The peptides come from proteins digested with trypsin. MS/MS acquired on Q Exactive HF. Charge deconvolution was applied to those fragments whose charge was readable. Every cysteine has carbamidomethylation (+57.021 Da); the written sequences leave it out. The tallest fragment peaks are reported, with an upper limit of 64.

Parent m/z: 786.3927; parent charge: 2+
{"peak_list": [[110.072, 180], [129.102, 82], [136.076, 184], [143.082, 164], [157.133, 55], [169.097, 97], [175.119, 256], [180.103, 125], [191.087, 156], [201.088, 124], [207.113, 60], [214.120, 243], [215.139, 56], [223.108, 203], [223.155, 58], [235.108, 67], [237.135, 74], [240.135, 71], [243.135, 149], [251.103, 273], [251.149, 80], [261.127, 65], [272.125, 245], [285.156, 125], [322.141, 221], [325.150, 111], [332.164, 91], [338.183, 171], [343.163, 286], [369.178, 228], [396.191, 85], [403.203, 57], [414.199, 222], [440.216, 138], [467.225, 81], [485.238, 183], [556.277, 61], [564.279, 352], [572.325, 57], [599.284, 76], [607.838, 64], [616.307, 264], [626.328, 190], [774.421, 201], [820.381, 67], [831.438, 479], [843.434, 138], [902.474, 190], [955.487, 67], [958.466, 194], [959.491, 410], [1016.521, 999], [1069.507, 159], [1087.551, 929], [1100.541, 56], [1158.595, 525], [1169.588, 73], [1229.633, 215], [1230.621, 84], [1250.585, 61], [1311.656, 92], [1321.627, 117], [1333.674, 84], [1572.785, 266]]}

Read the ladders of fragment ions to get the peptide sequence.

A precursor at m/z 786.3927 with charge 2+ means a neutral mass of 1570.771 Da.

y series, C-terminal residue first, counted from water plus a proton (19.018):
y1 175.119: +156.101 = R
y2 338.183: +163.064 = Y
y3 467.225: +129.042 = E
y4 564.279: +97.054 = P
y6 774.421: +210.142 = a gap that fits L/I + P (order open)
y7 831.438: +57.017 = G
y8 902.474: +71.036 = A
y9 959.491: +57.017 = G
y10 1016.521: +57.030 = G
y11 1087.551: +71.030 = A
y12 1158.595: +71.044 = A
y13 1229.633: +71.038 = A
How far from the last y ion to MH+? 342.15 = an unread stretch

The b series goes from the N-terminus, and its starting value is a proton (1.007):
b2 143.082: +142.075 = possibly A + A
b3 214.120: +71.038 = A
b4 343.163: +129.043 = E
b5 414.199: +71.036 = A
b6 485.238: +71.039 = A
b7 556.277: +71.039 = A

Result: [142.075]AEAAAGGAG[210.142]PEYR, incomplete where a mass is shown.

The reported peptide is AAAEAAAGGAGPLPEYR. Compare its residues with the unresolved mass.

AA accounts for the 142.075 gap (calc. 142.074).
PL accounts for the 210.142 gap (calc. 210.137).
Whole peptide: calculated 1570.774 Da, measured 1570.771.

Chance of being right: 99%
Peak assignments: y10 (1016.521); y11 (1087.551); y12 (1158.595); y7 (831.438); y9 (959.491); y4 (564.279); b4 (343.163); y1 (175.119); internal-AAE (272.125); b3 (214.120); b5 (414.199); y13 (1229.633); y6 (774.421); y8 (902.474); imm Y (136.076); b6 (485.238); y2 (338.183); b2 (143.082); internal-AE (201.088); b4-H2O (325.150); b5-H2O (396.191); y3 (467.225); b7 (556.277)